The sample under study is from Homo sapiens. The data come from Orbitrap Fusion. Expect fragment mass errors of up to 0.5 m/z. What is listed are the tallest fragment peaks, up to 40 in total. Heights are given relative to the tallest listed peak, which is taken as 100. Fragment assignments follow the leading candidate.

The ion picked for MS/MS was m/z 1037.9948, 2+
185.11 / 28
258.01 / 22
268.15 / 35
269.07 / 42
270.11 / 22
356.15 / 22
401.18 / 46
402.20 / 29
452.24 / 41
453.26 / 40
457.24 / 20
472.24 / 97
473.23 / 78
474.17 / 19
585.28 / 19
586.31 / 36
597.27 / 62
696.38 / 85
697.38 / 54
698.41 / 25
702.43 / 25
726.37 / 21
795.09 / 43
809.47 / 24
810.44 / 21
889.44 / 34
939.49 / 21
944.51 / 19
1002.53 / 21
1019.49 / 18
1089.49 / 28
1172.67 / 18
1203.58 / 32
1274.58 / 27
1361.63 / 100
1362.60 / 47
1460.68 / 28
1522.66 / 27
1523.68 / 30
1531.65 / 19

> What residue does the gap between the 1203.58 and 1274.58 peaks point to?
gap=71.00; residue=alanine (A); residue mass=71.04

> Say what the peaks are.
y1 (185.11), y5 (597.27), b7-H2O (696.38), y6 (726.37), y7 (889.44), y8 (1002.53), y9 (1089.49), y10 (1203.58), y11 (1274.58), y12 (1361.63), y12 iso1 (1362.60), y13 (1460.68)

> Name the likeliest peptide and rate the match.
{"ESLPSTVSANSLYEPEGER(+10)": "99%"}

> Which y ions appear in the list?
y1, y5, y6, y7, y8, y9, y10, y11, y12 and y13.

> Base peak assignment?
It is y12 at m/z 1361.63: the last 12 residues (SANSLYEPEGER), charge 1+.